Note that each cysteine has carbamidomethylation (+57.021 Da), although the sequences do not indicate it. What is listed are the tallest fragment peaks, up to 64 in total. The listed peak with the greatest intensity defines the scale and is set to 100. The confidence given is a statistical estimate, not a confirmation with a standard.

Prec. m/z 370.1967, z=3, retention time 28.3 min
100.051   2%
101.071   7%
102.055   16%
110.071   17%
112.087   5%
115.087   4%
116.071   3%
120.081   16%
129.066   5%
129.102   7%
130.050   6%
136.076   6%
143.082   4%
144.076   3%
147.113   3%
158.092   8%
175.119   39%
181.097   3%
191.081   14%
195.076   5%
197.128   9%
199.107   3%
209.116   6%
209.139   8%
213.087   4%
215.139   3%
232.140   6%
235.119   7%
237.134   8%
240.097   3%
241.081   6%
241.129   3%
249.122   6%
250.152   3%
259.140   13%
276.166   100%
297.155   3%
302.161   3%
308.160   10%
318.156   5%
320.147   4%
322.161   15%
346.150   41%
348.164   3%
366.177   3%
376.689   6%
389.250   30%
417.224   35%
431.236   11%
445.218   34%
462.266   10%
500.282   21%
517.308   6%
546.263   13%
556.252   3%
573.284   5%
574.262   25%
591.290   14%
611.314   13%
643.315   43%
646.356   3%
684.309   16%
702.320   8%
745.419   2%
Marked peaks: imm. Q at 101.071; a1 at 102.055; imm. H at 110.071; imm. R-NH3 at 112.087; y1-NH3 at 158.092; y1 at 175.119; internal IT-H2O at 197.128; a2 at 199.107; internal HV-CO at 209.139; internal IT at 215.139; internal PH at 235.119; internal HV at 237.134; y4-H2O²⁺ at 250.152; y2-NH3 at 259.140; y2 at 276.166; b3-H2O at 346.150; internal HVE-H2O at 348.164; internal HVE at 366.177; y3 at 389.250; b4-H2O at 445.218; y4-NH3 at 500.282; y4 at 517.308; b5-H2O at 574.262; internal PHVEQ at 591.290; y5 at 646.356; b6-H2O at 702.320; y6 at 745.419
Proposed peptide: EPHVEQITR (0.99)
Precursor error: +0.9 ppm; Explained intensity: 58%; Bond coverage: 6 of 8; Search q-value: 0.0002; From protein: Peroxynitrite isomerase THAP4 (THAP4, Q8WY91); Order not shown by the fragments: E1-H3

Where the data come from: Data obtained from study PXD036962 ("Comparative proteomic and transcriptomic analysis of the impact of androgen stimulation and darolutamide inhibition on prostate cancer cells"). Source organism: Homo sapiens. Sample details: strain: VCaP; material: prostate cancer cell line. Digestion was done with trypsin. Peptides were fragmented with HCD and the spectra were recorded on Q Exactive Plus.